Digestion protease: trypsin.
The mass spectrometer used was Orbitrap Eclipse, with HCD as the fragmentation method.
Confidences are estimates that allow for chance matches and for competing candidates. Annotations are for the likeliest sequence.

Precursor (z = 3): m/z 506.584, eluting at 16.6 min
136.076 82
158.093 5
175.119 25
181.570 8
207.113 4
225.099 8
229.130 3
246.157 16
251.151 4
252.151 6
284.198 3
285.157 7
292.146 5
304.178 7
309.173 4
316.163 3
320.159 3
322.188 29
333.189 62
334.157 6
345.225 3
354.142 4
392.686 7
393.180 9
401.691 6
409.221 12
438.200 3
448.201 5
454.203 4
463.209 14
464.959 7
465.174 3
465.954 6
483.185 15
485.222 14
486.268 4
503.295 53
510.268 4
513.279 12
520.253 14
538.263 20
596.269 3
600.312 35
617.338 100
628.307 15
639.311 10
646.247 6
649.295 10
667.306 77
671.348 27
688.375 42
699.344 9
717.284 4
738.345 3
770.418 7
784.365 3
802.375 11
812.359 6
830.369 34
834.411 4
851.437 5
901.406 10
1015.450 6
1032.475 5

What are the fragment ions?
m/z 617.338: y5
m/z 136.076: immonium Y
m/z 667.306: b6
m/z 333.189: y3
m/z 503.295: y4
m/z 688.375: y6
m/z 600.312: y5-NH3
m/z 830.369: b7
m/z 322.188: b3
m/z 671.348: y6-NH3
m/z 175.119: y1
m/z 538.263: b5
m/z 246.157: y2
m/z 483.185: HSEE internal
m/z 520.253: b5-H2O
m/z 409.221: b4
m/z 802.375: a7
m/z 649.295: b6-H2O
m/z 639.311: a6
m/z 901.406: b8
m/z 225.099: HS internal
m/z 285.157: NK[Acetyl] internal
m/z 304.178: b3-H2O
m/z 252.151: y4^2
m/z 812.359: b7-H2O
m/z 1015.450: b9
m/z 334.157: b6^2
m/z 158.093: y1-NH3
m/z 851.437: y7
m/z 309.173: y5^2
m/z 354.142: HSE internal
m/z 486.268: y4-NH3
m/z 834.411: y7-NH3
m/z 251.151: LH internal
m/z 510.268: a5
m/z 229.130: y2-NH3
m/z 316.163: y3-NH3

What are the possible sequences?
{"ALHSEEYANK[Acetyl]SAR": "near certain, 99%"}

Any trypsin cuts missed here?
No, none.

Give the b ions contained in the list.
b3, b4, b5, b6, b7, b8 and b9.

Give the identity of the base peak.
Peak at m/z 617.338, assigned y5: the last 5 residues (NKSAR), charge 1+.